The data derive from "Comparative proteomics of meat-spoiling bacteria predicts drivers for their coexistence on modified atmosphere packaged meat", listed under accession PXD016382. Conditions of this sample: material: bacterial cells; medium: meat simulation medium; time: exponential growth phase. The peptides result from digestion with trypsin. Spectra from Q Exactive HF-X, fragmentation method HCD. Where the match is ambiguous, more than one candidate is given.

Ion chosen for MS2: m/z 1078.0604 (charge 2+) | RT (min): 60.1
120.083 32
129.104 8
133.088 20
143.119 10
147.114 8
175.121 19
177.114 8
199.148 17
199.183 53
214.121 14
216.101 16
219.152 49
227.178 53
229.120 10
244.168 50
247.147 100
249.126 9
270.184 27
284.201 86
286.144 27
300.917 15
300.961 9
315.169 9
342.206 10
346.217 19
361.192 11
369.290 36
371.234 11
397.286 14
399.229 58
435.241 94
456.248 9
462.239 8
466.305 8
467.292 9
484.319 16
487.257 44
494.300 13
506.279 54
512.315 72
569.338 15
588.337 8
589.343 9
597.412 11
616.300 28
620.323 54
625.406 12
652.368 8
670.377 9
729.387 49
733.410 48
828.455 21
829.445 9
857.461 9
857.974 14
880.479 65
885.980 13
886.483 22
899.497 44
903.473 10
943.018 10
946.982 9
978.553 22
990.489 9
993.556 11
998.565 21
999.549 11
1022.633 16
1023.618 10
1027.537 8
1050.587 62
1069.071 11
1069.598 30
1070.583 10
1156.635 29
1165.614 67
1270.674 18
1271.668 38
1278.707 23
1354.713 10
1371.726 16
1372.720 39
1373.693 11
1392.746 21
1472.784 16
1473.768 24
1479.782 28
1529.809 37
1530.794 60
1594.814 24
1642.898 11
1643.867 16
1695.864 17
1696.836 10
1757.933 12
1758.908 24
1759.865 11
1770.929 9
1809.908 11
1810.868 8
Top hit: VFVNTN[Deamidated]SNLDGLFLNAPYR (high)
Modified residues: deamidation on N6; Precursor error: +14.7 ppm; Explained intensity: 38%; Source protein: dextransucrase (KIJ07_01180, A0ABS7V231); Protein positions: 1485-1503; Species: Leuconostoc gelidum
Annotated peaks: 120.083 -> imm. F, 175.121 -> y1, 219.152 -> a2, 247.147 -> b2, 286.144 -> internal-LDG, 315.169 -> internal-VNT, 346.217 -> b3, 361.192 -> internal-FVN, 399.229 -> internal-LDGL, 435.241 -> y3, 462.239 -> internal-FVNT, 506.279 -> y4, 620.323 -> y5, 733.410 -> y6, 880.479 -> y7, 993.556 -> y8, 1050.587 -> y9, 1165.614 -> y10, 1278.707 -> y11, 1392.746 -> y12, 1479.782 -> y13, 1594.814 -> y14, 1695.864 -> y15, 1809.908 -> y16